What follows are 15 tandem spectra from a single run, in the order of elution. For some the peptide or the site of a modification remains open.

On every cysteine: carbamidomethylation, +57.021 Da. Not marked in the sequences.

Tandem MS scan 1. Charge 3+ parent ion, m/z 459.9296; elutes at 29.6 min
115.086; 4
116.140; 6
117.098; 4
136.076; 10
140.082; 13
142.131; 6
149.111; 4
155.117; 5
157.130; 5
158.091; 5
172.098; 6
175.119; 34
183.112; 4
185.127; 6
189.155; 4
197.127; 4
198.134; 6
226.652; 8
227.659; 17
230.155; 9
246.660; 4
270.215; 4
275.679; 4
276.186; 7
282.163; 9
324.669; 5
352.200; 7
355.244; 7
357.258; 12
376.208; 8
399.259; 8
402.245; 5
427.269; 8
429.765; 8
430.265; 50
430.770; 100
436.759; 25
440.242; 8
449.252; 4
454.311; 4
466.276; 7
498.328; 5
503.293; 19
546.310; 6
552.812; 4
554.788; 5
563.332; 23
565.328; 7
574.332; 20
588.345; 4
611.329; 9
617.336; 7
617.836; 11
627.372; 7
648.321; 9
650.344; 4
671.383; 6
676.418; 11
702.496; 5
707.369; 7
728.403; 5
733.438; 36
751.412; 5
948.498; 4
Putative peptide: K(me2)LEVEYEQK(me2)R
Certainty: highly likely
Peaks accounted for:
175.119 y1
136.076 imm(Y)
230.155 y3 2+
611.329 y9 2+
399.259 b3
376.208 y5 2+
627.372 b5
554.788 y8 2+
158.091 y1-NH3
751.412 y5
498.328 b4
588.345 y4
270.215 b2

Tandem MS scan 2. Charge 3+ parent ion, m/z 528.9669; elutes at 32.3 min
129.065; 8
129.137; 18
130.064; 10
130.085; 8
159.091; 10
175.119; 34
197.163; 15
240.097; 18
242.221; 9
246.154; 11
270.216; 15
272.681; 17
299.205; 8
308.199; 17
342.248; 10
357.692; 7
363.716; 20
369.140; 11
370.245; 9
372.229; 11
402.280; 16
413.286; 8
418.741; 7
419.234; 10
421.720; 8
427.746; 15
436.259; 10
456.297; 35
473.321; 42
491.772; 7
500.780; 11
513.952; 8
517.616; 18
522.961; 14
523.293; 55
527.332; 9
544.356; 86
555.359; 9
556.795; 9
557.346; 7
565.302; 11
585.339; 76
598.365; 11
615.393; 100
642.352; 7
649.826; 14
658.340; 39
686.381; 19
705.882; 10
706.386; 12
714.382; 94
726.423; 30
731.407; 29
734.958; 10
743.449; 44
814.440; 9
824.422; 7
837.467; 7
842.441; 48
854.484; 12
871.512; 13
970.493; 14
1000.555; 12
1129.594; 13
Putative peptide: K(me2)LWEEQQAAAK(me2)AR
Certainty: highly likely
Peaks accounted for:
615.393 y6
714.382 b5
544.356 y5
585.339 b4
523.293 prec-NH3 3+
842.441 b6
743.449 y7
473.321 y4
658.340 y11 2+
456.297 b3
175.119 y1
726.423 y7-NH3
363.716 y7-NH3 2+
129.137 a1
308.199 y6 2+
272.681 y5 2+
402.280 y3
270.216 b2
427.746 y8-NH3 2+
970.493 b7
522.961 prec-H2O 3+
649.826 y11-NH3 2+
871.512 y8
1129.594 y10
1000.555 y9
854.484 y8-NH3
706.386 b12 2+ isotope
565.302 y10 2+
372.229 y7 2+
246.154 y2
500.780 y9 2+
598.365 y6-NH3
159.091 imm(W)
705.882 b12 2+
436.259 y8 2+
242.221 a2
527.332 y5-NH3
814.440 a6
370.245 internal AAAK(me2)
556.795 b9 2+
421.720 b6 2+
299.205 internal AAK(me2)
557.346 a4
824.422 b6-H2O
357.692 b5 2+
491.772 y9-H2O 2+

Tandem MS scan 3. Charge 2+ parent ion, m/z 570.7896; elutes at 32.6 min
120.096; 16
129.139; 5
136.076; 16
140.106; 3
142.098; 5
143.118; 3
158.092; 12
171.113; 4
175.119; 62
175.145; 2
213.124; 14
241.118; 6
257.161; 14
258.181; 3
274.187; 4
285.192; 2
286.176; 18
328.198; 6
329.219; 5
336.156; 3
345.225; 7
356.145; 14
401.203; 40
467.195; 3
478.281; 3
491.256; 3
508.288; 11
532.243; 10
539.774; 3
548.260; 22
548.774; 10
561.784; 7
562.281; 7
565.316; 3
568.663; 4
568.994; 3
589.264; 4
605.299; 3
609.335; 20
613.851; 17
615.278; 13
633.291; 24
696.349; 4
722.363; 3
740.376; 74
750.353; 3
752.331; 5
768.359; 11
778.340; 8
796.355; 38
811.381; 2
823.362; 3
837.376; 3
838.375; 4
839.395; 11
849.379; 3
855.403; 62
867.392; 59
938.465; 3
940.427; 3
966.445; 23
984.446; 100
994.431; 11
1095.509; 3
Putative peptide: (me2)-KEDMTYAVR
Certainty: highly likely
Peaks accounted for:
984.446 y8
740.376 y6
855.403 y7
175.119 y1
867.392 b7
401.203 b3
796.355 b6
633.291 b5
609.335 y5
286.176 b2
136.076 imm(Y)
257.161 y2-NH3
615.278 b5-H2O
158.092 y1-NH3
508.288 y4
839.395 a7
768.359 a6
532.243 b4
778.340 b6-H2O
562.281 prec-NH3 2+
561.784 prec-H2O 2+
345.225 y3
328.198 y3-NH3
129.139 a1
274.187 y2
838.375 y7-NH3
171.113 internal AV
143.118 internal AV-CO
849.379 b7-H2O
336.156 internal TYA
258.181 a2
605.299 a5
467.195 internal MTYA
722.363 y6-H2O

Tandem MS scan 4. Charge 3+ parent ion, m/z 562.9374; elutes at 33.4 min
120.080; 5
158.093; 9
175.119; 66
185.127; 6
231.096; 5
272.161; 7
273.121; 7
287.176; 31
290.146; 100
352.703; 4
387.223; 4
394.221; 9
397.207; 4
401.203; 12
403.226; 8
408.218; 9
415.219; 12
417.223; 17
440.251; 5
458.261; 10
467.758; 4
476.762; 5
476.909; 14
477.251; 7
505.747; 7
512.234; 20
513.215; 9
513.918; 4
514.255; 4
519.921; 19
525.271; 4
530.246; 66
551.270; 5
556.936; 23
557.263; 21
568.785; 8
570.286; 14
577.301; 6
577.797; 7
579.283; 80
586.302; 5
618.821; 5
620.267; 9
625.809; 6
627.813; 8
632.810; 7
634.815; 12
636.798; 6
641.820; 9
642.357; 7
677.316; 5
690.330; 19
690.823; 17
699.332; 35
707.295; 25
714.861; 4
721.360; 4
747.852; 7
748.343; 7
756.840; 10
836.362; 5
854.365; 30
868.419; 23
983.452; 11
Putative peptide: EEK(me2)DFK(me2)FSSQDDR
Certainty: highly likely
Peaks accounted for:
290.146 y2
579.283 y9 2+
175.119 y1
530.246 b4
699.332 b11 2+
854.365 y7
707.295 y6
556.936 prec-H2O 3+
557.263 prec-NH3 3+
512.234 b4-H2O
690.330 b11-H2O 2+
519.921 y12 3+
417.223 b6 2+
690.823 b11-NH3 2+
476.909 y11 3+
415.219 b3
401.203 internal EK(me2)D
756.840 b12 2+
620.267 y5
158.093 y1-NH3
513.215 b4-NH3
641.820 b10 2+
408.218 b6-H2O 2+
568.785 b9-H2O 2+
505.747 y8 2+
632.810 b10-H2O 2+
577.797 b9 2+
273.121 y2-NH3
272.161 internal K(me2)D
636.798 y10 2+
231.096 a2
677.316 b5
836.362 y7-H2O
120.080 imm(F)
397.207 b3-H2O
525.271 b8-H2O 2+
714.861 y11 2+
387.223 a3

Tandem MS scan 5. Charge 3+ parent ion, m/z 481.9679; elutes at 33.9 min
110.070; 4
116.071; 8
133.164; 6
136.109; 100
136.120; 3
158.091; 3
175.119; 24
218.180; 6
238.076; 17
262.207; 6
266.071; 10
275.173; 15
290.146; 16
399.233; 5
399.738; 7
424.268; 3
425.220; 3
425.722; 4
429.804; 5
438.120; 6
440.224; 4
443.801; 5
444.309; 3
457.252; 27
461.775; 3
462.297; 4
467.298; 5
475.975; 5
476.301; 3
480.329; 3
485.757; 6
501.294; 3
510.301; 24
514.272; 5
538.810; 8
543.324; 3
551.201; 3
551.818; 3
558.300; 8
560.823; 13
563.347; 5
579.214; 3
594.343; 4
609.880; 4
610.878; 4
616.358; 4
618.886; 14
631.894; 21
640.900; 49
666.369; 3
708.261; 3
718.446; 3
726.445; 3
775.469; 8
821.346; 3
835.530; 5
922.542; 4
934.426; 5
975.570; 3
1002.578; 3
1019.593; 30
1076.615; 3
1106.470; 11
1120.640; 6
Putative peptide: (me2+4)-MK(me2+4)TPFGK(me2+4)TPGQR
Certainty: highly likely
Peaks accounted for:
136.109 a1
640.900 y11 2+
1019.593 y9
457.252 y4
510.301 y9 2+
175.119 y1
631.894 y11-H2O 2+
560.823 y10 2+
775.469 y7
558.300 y5
218.180 internal GK(me2+4)
262.207 internal K(me2+4)T
1120.640 y10
563.347 internal PFGK(me2+4)T
443.801 b7 2+
922.542 y8
440.224 y4-NH3
501.294 y9-H2O 2+
551.818 y10-H2O 2+
158.091 y1-NH3
718.446 y6
461.775 y8 2+
726.445 b6

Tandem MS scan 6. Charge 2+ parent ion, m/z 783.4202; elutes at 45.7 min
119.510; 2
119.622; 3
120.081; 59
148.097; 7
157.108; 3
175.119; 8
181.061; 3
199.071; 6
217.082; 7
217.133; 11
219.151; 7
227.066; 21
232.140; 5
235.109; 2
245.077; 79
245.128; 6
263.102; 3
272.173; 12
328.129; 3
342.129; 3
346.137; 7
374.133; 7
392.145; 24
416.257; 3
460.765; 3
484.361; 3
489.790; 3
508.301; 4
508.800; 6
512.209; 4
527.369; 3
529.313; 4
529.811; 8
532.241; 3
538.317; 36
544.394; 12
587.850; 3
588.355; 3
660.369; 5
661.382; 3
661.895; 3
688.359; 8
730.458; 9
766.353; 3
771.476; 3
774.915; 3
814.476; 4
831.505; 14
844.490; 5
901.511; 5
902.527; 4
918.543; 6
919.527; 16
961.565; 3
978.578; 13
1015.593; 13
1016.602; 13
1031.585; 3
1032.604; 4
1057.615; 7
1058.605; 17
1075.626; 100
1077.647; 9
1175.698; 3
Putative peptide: EDFVPFTGEK(me2)K(me2)GR
Certainty: highly likely
Peaks accounted for:
1075.626 y9
245.077 b2
120.081 imm(F)
538.317 y9 2+
392.145 b3
227.066 b2-H2O
1058.605 y9-NH3
831.505 y7
978.578 y8
544.394 y4
217.133 internal PF-CO
730.458 y6
175.119 y1
374.133 b3-H2O
1057.615 y9-H2O
217.082 a2
245.128 internal PF
232.140 y2
814.476 y7-NH3
529.313 y9-H2O 2+
157.108 y1-H2O
532.241 internal PFTGE
416.257 y7 2+
527.369 y4-NH3
489.790 y8 2+
588.355 y10 2+ isotope
587.850 y10 2+
263.102 internal DF
661.382 y11 2+
235.109 internal DF-CO

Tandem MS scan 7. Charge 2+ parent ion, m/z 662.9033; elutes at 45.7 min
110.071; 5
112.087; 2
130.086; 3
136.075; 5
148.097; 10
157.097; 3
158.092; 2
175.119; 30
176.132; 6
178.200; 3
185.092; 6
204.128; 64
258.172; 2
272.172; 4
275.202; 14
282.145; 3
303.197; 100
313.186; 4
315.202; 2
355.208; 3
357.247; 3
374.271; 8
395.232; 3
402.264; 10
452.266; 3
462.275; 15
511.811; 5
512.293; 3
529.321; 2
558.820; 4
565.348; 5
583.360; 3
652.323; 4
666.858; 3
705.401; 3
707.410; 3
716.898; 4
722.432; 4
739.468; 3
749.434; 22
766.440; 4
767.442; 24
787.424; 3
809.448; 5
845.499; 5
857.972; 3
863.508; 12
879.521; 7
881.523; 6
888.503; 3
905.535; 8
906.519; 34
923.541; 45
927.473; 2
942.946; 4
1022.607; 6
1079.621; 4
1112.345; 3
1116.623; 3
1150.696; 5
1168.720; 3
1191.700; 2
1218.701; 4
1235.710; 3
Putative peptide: (me2+4)-GNVVPSPLPTRR
Certainty: highly likely
Peaks accounted for:
303.197 b3
204.128 b2
923.541 y8
906.519 y8-NH3
175.119 y1
462.275 y8 2+
275.202 a3
402.264 b4
374.271 a4
905.535 y8-H2O
176.132 a2
1022.607 y9
185.092 internal PS
565.348 internal PLPTR
1150.696 b11
511.811 y9 2+
722.432 y6-NH3
1218.701 y11-NH3
313.186 internal NVV
282.145 internal PSP
1235.710 y11
157.097 internal PS-CO
395.232 internal PSPL
512.293 y4-NH3
355.208 internal PTR
529.321 y4
158.092 y1-NH3
112.087 imm(R-NH3)

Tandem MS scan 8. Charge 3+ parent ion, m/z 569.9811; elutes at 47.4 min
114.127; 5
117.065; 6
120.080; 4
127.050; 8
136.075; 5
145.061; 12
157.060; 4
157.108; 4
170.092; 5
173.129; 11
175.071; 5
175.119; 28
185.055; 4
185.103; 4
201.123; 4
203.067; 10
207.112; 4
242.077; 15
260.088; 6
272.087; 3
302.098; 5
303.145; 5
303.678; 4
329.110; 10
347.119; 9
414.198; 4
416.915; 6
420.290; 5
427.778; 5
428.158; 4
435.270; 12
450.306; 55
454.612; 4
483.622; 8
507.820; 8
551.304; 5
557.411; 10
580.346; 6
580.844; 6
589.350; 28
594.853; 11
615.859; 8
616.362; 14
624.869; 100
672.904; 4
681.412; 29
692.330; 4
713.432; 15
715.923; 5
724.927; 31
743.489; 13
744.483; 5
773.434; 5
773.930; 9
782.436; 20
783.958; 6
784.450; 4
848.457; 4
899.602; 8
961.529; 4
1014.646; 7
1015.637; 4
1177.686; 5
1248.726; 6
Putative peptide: GSDSIAYDK(me2)GEK(me2)LLR
Certainty: highly likely
Peaks accounted for:
624.869 y10 2+
450.306 y7 2+
724.927 y12 2+
681.412 y11 2+
175.119 y1
589.350 y9 2+
782.436 y13 2+
242.077 b3-H2O
616.362 y10-NH3 2+
145.061 b2
173.129 internal SI-CO
329.110 b4-H2O
203.067 internal SD
557.411 y4
773.930 y13-NH3 2+
347.119 b4
127.050 b2-H2O
507.820 y8 2+
615.859 y10-H2O 2+
483.622 y12 3+
899.602 y7
260.088 b3
1248.726 y10
117.065 a2
580.844 y9-H2O 2+ isotope
580.346 y9-H2O 2+
715.923 y12-H2O 2+
136.075 imm(Y)
175.071 internal SD-CO
1177.686 y9
773.434 y13-H2O 2+
185.055 internal SD-H2O
672.904 y11-NH3 2+
157.108 y1-H2O
201.123 internal SI

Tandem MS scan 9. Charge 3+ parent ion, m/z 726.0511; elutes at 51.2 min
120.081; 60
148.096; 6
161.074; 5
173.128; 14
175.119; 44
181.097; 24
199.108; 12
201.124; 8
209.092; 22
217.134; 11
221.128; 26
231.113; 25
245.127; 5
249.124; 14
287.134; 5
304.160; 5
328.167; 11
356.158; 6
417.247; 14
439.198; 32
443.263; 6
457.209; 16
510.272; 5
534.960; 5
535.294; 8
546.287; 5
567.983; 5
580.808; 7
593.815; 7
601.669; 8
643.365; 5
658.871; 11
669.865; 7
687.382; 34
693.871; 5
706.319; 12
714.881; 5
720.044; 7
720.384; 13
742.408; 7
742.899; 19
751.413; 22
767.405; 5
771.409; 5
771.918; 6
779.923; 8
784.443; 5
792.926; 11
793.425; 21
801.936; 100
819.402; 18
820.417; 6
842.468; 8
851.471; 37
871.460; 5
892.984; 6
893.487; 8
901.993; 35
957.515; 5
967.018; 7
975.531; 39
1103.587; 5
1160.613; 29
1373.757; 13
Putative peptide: EPFTVTQGK(me2)GQK(me2)LCEIER
Certainty: highly likely
Peaks accounted for:
801.936 y13 2+
120.081 imm(F)
175.119 y1
975.531 y7
851.471 y14 2+
901.993 y15 2+
687.382 y11 2+
1160.613 y9
221.128 internal FT-CO
231.113 internal FT-H2O
209.092 b2-H2O
751.413 y12 2+
793.425 y13-NH3 2+
742.899 y12-NH3 2+
819.402 y6
457.209 b4-H2O
249.124 internal FT
417.247 y3
173.128 internal TV-CO
1373.757 y11
720.384 prec-NH3 3+
199.108 a2
706.319 y5
792.926 y13-H2O 2+
217.134 internal PF-CO
658.871 y10 2+
601.669 y15 3+
893.487 y15-NH3 2+
842.468 y14-H2O 2+
201.124 internal TV
742.408 y12-H2O 2+
580.808 y9 2+
967.018 y16-NH3 2+
720.044 prec-H2O 3+
892.984 y15-H2O 2+
356.158 b3-H2O
443.263 internal TQGK(me2)
304.160 y2
287.134 y2-NH3
546.287 y4
957.515 y7-H2O
245.127 internal PF
1103.587 y8

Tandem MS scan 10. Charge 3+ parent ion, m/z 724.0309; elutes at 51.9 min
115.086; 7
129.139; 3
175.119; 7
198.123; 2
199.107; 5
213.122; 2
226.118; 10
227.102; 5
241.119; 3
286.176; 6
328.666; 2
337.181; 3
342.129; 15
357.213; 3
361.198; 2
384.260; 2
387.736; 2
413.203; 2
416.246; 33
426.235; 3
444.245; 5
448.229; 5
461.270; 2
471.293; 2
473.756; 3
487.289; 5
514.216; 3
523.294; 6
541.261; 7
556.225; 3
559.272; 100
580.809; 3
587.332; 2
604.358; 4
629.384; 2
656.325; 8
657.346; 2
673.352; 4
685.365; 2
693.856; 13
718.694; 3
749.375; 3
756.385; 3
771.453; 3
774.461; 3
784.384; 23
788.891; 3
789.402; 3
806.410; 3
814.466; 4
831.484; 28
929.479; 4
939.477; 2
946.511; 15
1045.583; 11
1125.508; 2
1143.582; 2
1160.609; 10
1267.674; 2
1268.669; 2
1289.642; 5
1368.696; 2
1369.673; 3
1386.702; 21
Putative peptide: (me2)-KEASDPQPEDVDGGLK(me2)SWR
Certainty: about even
Could also be: K(me2)EASDPQPEDVDGGLK(me2)SWR (less likely)
Localization is not certain.
Peaks accounted for under the best match:
559.272 b5
416.246 y7 2+
831.484 y7
784.384 b7
1386.702 y12
946.511 y8
342.129 internal PED
693.856 y12 2+
1045.583 y9
226.118 internal PQ
1160.609 y10
656.325 b6
175.119 y1
541.261 b5-H2O
286.176 b2
523.294 y9 2+
444.245 b4
199.107 internal PE-CO
448.229 y3
1289.642 y11
227.102 internal PE
604.358 y4
929.479 y8-NH3
129.139 a1
756.385 a7
473.756 y8 2+
556.225 internal PEDVD
1369.673 y12-NH3
806.410 y14 2+
426.235 b4-H2O
774.461 y6
749.375 y13-NH3 2+
357.213 b3
580.809 y10 2+
1368.696 y12-H2O
198.123 internal PQ-CO
1125.508 b10
361.198 y2
328.666 b6 2+
384.260 internal GGLK(me2)
587.332 y4-NH3
387.736 y6 2+
1143.582 y10-NH3

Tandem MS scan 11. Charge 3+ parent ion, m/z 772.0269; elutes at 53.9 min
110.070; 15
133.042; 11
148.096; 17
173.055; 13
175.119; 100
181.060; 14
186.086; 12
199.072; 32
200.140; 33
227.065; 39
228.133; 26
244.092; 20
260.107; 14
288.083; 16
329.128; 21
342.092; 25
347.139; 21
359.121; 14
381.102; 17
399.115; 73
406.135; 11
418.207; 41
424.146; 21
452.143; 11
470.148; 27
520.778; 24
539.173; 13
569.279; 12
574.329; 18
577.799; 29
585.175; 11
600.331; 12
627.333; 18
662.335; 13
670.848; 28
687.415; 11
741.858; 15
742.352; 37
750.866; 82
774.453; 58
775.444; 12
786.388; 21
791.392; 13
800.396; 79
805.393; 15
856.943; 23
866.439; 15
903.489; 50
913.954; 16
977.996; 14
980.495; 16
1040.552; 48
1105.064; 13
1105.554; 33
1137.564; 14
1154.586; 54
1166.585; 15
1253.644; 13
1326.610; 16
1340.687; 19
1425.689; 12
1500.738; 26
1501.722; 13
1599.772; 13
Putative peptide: EDDGANIVCSVNHESLK(me2)GADR
Certainty: highly likely
Peaks accounted for:
175.119 y1
750.866 y13 2+
800.396 y14 2+
399.115 b4-H2O
774.453 y7
1154.586 y10
903.489 y8
1040.552 y9
418.207 y4
227.065 b2-H2O
742.352 y13-NH3 2+
200.140 internal NI-CO
577.799 y10 2+
670.848 y12 2+
470.148 b5-H2O
228.133 internal NI
1500.738 y13
342.092 b3-H2O
520.778 y9 2+
856.943 y15 2+
329.128 internal VCS-H2O
347.139 internal VCS
244.092 internal DGA
1340.687 y12
574.329 y5
627.333 y11 2+
288.083 internal DDG
913.954 y16 2+
110.070 imm(H)
741.858 y13-H2O 2+
260.107 internal VC
1137.564 y10-NH3
977.996 y18 2+
359.121 internal DDGA
662.335 y12-NH3 2+
173.055 internal DG
1253.644 y11
791.392 y14-H2O 2+
1599.772 y14
569.279 y10-NH3 2+
186.086 internal AN
133.042 imm(C(cam))
687.415 y6
585.175 b6-NH3

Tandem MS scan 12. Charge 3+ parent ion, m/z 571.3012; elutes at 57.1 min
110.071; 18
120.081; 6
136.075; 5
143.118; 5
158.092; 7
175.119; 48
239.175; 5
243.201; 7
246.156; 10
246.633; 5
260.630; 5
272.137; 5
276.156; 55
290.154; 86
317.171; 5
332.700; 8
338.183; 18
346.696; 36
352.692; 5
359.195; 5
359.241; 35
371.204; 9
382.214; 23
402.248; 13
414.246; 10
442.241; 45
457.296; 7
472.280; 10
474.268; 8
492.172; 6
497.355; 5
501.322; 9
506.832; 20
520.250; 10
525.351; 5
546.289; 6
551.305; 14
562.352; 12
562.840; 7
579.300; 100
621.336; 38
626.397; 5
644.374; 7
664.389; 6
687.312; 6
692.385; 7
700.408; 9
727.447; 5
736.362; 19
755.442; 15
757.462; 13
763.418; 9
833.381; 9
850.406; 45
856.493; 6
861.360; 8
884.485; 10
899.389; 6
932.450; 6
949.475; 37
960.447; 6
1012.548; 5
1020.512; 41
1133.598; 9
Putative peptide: R(me2)GEAHLAVNDFDLAR
Certainty: highly likely
Peaks accounted for:
579.300 b5
290.154 b5 2+
175.119 y1
850.406 y7
442.241 b4
1020.512 y9
621.336 y5
949.475 y8
346.696 b6 2+
359.241 y3
382.214 b7 2+
736.362 y6
338.183 b6-NH3 2+
110.071 imm(H)
551.305 a5
246.156 y2
414.246 a4
371.204 b3
1133.598 y10
833.381 y7-NH3
763.418 b7
474.268 y4
158.092 y1-NH3
692.385 b6
546.289 b10 2+
664.389 a6
492.172 internal NDFD
120.081 imm(F)
932.450 y8-NH3

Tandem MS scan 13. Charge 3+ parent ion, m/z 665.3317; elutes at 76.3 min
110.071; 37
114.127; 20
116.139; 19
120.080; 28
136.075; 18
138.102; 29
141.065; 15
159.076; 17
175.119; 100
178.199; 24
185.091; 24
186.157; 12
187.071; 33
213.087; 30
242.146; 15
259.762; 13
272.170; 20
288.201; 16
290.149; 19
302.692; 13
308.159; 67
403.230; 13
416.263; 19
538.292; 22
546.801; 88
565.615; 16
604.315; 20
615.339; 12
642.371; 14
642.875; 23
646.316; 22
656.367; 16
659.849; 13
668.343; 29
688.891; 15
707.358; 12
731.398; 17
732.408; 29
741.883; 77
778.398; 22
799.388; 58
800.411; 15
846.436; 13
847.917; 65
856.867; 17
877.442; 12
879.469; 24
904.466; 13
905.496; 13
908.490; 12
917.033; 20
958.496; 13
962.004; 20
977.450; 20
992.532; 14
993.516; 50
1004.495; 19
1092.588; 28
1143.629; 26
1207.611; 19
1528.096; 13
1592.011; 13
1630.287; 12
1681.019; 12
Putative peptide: GELPDFQDGTK(me2)ATFHFR
Certainty: highly likely
Peaks accounted for:
175.119 y1
546.801 y9 2+
741.883 y12 2+
847.917 y14 2+
799.388 y13 2+
110.071 imm(H)
187.071 b2
213.087 internal PD
668.343 y11 2+
120.080 imm(F)
1092.588 y9
185.091 internal PD-CO
538.292 y9-NH3 2+
778.398 y6
604.315 y10 2+
1207.611 y10
159.076 a2
565.615 y14 3+
904.466 y15 2+
707.358 y5

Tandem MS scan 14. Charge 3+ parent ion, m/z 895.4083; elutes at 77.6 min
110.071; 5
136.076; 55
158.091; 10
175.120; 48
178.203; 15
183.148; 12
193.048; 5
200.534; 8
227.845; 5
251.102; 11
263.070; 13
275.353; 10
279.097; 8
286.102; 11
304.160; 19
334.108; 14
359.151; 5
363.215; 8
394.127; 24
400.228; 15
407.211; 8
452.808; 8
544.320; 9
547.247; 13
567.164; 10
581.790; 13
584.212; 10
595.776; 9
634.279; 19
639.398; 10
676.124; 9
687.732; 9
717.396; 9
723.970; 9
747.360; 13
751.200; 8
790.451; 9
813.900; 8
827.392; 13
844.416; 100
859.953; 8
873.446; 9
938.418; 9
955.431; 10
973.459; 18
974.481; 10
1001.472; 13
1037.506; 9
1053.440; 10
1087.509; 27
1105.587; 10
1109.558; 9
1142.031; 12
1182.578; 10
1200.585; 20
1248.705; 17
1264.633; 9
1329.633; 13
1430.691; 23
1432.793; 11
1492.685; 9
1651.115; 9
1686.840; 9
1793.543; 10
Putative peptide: not identified

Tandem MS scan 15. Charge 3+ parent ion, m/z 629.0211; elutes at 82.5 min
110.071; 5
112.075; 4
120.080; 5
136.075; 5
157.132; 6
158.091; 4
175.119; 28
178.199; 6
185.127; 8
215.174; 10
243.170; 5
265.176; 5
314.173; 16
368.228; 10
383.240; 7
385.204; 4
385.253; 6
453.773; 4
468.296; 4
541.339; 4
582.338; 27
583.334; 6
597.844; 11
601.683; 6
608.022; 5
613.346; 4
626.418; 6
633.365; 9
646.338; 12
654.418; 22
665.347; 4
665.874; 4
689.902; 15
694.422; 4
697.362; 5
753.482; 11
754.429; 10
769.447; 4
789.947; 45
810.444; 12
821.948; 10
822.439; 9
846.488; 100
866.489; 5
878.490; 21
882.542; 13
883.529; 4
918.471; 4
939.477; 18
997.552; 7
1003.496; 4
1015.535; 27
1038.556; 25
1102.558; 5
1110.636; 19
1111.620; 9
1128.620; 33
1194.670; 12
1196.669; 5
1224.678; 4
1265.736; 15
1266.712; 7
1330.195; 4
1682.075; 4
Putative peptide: (me2)-TLAEIAK(me2)VELDNM(ox)PLR
Certainty: about even
Peaks accounted for:
846.488 y15-CH4SO 2+
789.947 y14-CH4SO 2+
175.119 y1
582.338 y5-CH4SO
1038.556 y9-CH4SO
878.490 y15 2+
810.444 y7-CH4SO
646.338 y5
215.174 a2
368.228 y3-NH3
821.948 y14 2+
383.240 b7-H2O 2+
385.253 y3
697.362 y6-CH4SO
1102.558 y9
243.170 b2
468.296 y4-CH4SO
1003.496 y8
158.091 y1-NH3

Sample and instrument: The sample under study is from Mus musculus. The study asks which neuronal proteins are proteolytically processed during glutamate-induced excitotoxicity, using N-terminomics (TAILS) on cultured mouse cortical neurons. Untreated neurons and neurons treated with 100 µM glutamate, with or without 20 µM calpeptin, for 30 or 240 min were differentially dimethyl-labelled and combined 1:1, in three biological replicates. These runs appear to be fractions of a calpeptin plus glutamate, 240 min, replicate 3 mix. RIPA lysates, acetone precipitation, reduction/alkylation, light/heavy formaldehyde dimethylation, 1:1 mixing, trypsin digestion, polyglycerol-aldehyde negative selection of N-terminal peptides (TAILS), SDB-RPS desalting, fractionation, LC-MS/MS on LTQ-Orbitrap. Digestion protease: trypsin. Fragment spectra were generated by HCD and measured on LTQ Orbitrap.